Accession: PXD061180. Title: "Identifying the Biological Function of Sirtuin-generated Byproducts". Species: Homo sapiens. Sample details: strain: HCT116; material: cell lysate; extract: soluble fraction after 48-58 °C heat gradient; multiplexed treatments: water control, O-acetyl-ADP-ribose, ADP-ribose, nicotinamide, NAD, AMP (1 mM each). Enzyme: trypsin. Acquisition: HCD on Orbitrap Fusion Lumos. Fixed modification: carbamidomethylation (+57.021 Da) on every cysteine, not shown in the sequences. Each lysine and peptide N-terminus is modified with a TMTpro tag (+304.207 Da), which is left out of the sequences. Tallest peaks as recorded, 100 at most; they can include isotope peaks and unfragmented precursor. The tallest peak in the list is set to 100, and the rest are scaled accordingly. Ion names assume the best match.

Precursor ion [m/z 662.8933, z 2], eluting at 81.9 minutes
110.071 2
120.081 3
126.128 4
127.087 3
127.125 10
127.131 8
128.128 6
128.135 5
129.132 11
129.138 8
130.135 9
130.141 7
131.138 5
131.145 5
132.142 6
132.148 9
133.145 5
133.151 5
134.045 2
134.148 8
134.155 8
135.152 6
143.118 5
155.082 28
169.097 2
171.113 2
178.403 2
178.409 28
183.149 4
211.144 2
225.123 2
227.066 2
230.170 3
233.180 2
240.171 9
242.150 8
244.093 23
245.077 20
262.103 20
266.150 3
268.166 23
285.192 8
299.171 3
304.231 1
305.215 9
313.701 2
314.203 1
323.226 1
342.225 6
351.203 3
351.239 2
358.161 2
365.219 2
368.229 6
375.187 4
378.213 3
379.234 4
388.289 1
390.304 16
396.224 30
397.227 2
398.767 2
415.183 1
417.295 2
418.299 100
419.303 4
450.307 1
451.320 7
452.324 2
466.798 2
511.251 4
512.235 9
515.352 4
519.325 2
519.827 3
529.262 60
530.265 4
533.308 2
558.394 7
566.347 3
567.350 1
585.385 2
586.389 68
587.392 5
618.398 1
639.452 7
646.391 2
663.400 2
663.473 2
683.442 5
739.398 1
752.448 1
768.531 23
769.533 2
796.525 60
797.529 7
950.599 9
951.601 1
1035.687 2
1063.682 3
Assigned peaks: 262.103 -> y2 +QD; 375.187 -> y3 +L; 529.262 -> y5 +PG; 739.398 -> y7 +PL; 418.299 -> b1 +L; 515.352 -> b2 +P; 586.389 -> b3 +A; 683.442 -> b4 +P; 796.525 -> b5 +L; 950.599 -> b7 +PG; 1063.682 -> b8 +L; 244.093 -> y2-H2O; 245.077 -> y2-NH3; 358.161 -> y3-NH3; 415.183 -> y4-NH3; 511.251 -> y5-H2O; 512.235 -> y5-NH3; 390.304 -> a1; 558.394 -> a3; 768.531 -> a5; 1035.687 -> a8; 127.087 -> internal-PG-CO; 143.118 -> internal-GL-CO; 155.082 -> internal-PG; 169.097 -> internal-PA; 171.113 -> internal-GL; 183.149 -> internal-PL-CO; 211.144 -> internal-PL; 242.150 -> internal-LQ; 266.150 -> internal-PAP; 268.166 -> internal-LPG; 299.171 -> internal-GLQ; 365.219 -> internal-PLPG; 379.234 -> internal-PAPL; 396.224 -> internal-PGLQ; 533.308 -> internal-PAPLPG; 305.215 -> intact tag; 126.128 -> reporter ion; 127.125 -> reporter ion; 127.131 -> reporter ion; 128.128 -> reporter ion; 128.135 -> reporter ion; 129.132 -> reporter ion; 129.138 -> reporter ion; 130.135 -> reporter ion; 130.141 -> reporter ion; 131.138 -> reporter ion; 131.145 -> reporter ion; 132.142 -> reporter ion; 132.148 -> reporter ion; 133.145 -> reporter ion; 133.151 -> reporter ion; 134.148 -> reporter ion; 134.155 -> reporter ion; 135.152 -> reporter ion; 397.227 -> internal-PGLQ M+1; 419.303 -> b1 M+1; 530.265 -> y5 M+1; 587.392 -> b3 M+1; 769.533 -> a5 M+1; 797.529 -> b5 M+1; 951.601 -> b7 M+1
Possible peptides:
1. LPAPLPGLQD, probability 99%
Modified residues: only the fixed ones; Elemental formula: C55[13C]7H102N12[15N]2O17; Calculated monoisotopic mass: 1323.7723 Da; Error: -0.2 ppm; Matched intensity: 85%; Observed mass: 1323.772 Da; Peptide ends: one end was not made by the enzyme; Residues whose order the peaks leave open: P6-G7, Q9-D10